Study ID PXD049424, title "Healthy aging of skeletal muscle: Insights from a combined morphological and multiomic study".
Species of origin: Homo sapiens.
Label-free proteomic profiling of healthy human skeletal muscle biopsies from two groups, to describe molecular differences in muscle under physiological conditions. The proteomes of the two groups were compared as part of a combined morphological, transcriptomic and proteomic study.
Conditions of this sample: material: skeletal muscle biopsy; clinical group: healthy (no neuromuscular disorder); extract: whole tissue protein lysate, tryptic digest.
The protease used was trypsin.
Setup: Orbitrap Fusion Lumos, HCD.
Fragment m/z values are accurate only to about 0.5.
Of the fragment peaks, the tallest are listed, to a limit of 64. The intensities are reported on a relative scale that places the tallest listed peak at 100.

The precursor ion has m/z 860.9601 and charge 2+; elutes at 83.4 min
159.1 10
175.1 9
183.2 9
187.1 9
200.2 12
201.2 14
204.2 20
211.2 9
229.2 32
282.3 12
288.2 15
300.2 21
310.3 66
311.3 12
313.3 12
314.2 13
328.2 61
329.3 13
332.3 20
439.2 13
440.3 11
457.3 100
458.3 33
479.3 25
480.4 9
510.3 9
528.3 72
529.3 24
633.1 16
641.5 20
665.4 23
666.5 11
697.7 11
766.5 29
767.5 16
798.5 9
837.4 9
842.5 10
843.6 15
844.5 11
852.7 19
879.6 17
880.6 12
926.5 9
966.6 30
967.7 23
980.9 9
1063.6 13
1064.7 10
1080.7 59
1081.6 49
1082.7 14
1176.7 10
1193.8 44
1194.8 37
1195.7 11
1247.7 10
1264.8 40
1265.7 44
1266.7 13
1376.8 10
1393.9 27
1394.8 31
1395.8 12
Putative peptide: [Formyl]-LSVEALNSLTGEFKGK
Certainty: highly likely
Modified residues: formylation on the N-terminus
Monoisotopic mass: 1719.9043 Da
Explained intensity: 76%
Cleavages seen: 12 of 15
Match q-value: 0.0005
Organism: Homo sapiens
Measured neutral mass: 1719.906 Da
Labelled peaks: 187.1 [y2-NH3] | 201.2 [a2] | 204.2 [y2] | 211.2 [b2-H2O] | 229.2 [b2] | 300.2 [a3] | 310.3 [b3-H2O] | 328.2 [b3] | 332.3 [y3] | 439.2 [b4-H2O] | 457.3 [b4] | 458.3 [b4 isotope] | 479.3 [y4] | 480.4 [y4 isotope] | 510.3 [b5-H2O] | 528.3 [b5] | 529.3 [b5 isotope] | 633.1 [y12^2] | 641.5 [b6] | 665.4 [y6] | 666.5 [y6 isotope] | 697.7 [y13^2] | 766.5 [y7] | 767.5 [y7 isotope] | 842.5 [b8] | 879.6 [y8] | 880.6 [y8 isotope] | 966.6 [y9] | 967.7 [y9 isotope] | 1063.6 [y10-NH3] | 1064.7 [y10-NH3 isotope] | 1080.7 [y10] | 1081.6 [y10 isotope] | 1176.7 [y11-NH3] | 1193.8 [y11] | 1194.8 [y11 isotope] | 1247.7 [y12-NH3] | 1264.8 [y12] | 1376.8 [y13-NH3] | 1393.9 [y13]